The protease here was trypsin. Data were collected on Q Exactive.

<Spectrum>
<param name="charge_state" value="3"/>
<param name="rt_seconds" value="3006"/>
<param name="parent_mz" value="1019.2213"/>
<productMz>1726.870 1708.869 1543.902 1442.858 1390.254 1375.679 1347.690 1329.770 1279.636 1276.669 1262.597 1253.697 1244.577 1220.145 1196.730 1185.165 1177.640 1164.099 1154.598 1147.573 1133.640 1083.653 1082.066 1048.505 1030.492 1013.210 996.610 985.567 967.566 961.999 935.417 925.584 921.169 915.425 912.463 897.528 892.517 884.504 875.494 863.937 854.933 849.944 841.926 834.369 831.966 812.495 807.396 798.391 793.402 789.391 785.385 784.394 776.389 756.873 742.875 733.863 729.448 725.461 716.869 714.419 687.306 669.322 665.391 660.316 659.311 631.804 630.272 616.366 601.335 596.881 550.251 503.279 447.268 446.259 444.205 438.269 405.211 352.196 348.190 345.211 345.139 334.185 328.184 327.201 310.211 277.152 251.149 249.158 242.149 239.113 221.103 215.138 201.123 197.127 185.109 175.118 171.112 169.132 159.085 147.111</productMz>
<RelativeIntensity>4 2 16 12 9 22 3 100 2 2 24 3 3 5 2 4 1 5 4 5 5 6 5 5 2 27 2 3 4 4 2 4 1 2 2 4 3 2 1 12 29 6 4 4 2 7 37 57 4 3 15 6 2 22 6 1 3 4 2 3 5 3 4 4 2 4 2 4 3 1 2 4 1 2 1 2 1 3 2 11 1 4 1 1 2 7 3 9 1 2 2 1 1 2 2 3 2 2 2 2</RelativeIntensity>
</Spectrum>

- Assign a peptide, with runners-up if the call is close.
  YLASDHFTLVDLHTIPVIQYLLGTPTK
P(correct): 99%

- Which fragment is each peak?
  - 147.11: y1
- 169.13: int PV-CO
- 171.11: int LG
- 197.13: int PV
- 215.14: int TL
- 221.10: int HT-H2O
- 239.11: int HT
- 242.15: int IQ
- 249.16: a2
- 251.15: int LH
- 277.15: b2
- 310.21: int IPV
- 327.20: y3-H2O
- 328.18: y3-NH3
- 334.19: int LHT-H2O
- 345.21: y3
- 348.19: b3
- 352.20: int LHT
- 405.21: int IQY
- 438.27: int PVIQ
- 446.26: y4
- 503.28: y5
- 550.25: b5
- 601.34: int PVIQY
- 616.37: y6
- 631.80: b11++
- 659.31: a6
- 665.39: y12++
- 687.31: b6
- 714.42: int PVIQYL
- 729.45: y7
- 756.87: b13++
- 798.39: b14-H2O++
- 807.40: b14++
- 831.97: y15-H2O++
- 834.37: b7
- 854.93: b15-H2O++
- 863.94: b15++
- 875.49: y8-NH3
- 892.52: y8
- 897.53: y16++
- 912.46: b16++
- 935.42: b8
- 962.00: b17++
- 1013.21: precursor-H2O+++
- 1030.49: b9-H2O
- 1048.51: b9
- 1133.64: y10
- 1147.57: b10
- 1164.10: b20++
- 1185.17: y21++
- 1244.58: b11-H2O
- 1253.70: y22++
- 1262.60: b11
- 1329.77: y12
- 1347.69: b24-NH3++
- 1375.68: b12
- 1390.25: y25++
- 1442.86: y13
- 1543.90: y14
- 1708.87: b15-H2O
- 1726.87: b15

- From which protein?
  Glutathione S-transferase F6 (GSTF6, P42760), residues 156 to 182.